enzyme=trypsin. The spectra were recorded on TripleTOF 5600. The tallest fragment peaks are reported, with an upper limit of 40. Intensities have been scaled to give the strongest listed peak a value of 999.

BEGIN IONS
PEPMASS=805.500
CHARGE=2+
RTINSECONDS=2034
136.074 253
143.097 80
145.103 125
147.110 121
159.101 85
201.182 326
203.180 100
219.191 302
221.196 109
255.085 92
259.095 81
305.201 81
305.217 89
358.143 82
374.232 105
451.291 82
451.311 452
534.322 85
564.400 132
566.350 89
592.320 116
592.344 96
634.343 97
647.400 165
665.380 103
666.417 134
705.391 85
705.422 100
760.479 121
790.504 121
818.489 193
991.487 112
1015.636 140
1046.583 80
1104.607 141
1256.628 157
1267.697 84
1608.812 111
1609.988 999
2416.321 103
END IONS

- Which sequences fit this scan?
  1) (+304.21)-SAELLLDLK(+304.21) (0.99)

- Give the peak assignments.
  451.311 y1
564.400 y2
592.320 b3
705.422 b4
818.489 b5
1046.583 b7
1609.988 precursor